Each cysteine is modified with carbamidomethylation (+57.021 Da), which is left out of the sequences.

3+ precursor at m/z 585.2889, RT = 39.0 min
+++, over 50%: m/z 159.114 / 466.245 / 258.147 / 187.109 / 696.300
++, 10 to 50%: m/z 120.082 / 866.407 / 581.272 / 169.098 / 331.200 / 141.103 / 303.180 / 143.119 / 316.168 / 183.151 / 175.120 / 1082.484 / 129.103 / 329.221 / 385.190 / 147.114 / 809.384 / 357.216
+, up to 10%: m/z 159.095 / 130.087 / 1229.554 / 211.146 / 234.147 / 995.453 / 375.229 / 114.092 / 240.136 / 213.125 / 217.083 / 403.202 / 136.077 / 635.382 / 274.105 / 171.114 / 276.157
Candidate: SVAVPAFSQ[+0.9840]GLDDYGAR (prob. 0.99)
Error: +7.4 ppm
Cleavages seen: 13 of 16
Source protein: BAR/IMD domain-containing adapter protein 2 (BAIAP2, Q9UQB8)
Residues: 492-508
Organism: Homo sapiens
Matched peaks: y1 = 175.120; y3 = 303.180; y4 = 466.245; y5 = 581.272; y6 = 696.300; y7 = 809.384; y8 = 866.407; y9 = 995.453; y10 = 1082.484; y11 = 1229.554; b2 = 187.109; b3 = 258.147; b4 = 357.216; b2-H2O = 169.098; b3-H2O = 240.136; a2 = 159.114; a4 = 329.221; int. VA-CO = 143.119; int. VA = 171.114; int. SQ[+0.9840] = 217.083; int. SQ[+0.9840]G = 274.105; int. PAF = 316.168; int. PAFS = 403.202; imm. F = 120.082; imm. Y = 136.077

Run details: Taxonomy: Homo sapiens. The fragmentation method was HCD.